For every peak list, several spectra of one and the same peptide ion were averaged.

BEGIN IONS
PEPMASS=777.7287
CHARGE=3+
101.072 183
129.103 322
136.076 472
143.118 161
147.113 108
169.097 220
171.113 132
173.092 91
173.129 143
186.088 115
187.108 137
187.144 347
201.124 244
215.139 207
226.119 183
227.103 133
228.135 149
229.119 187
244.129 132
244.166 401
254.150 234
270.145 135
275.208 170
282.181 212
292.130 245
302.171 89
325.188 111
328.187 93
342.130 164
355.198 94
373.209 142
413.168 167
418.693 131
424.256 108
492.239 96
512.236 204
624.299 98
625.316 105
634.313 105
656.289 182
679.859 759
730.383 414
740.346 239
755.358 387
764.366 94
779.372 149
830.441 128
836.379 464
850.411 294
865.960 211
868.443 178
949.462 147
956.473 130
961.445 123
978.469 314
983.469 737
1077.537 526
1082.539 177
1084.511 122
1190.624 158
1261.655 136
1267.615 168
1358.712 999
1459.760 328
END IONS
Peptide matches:
  GVLEQAGVN[Deamidated]VDSVILPDGEQYK: 60%
Assignments: y1+ +K at 147.113 | y5+ at 624.299 | y7+ +PD at 836.379 | y7++ at 418.693 | y8+ +L at 949.462 | a2+ at 129.103 | imm Q at 101.072 | imm Y at 136.076

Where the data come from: The sample was taken from Escherichia coli. The method of fragmentation was HCD.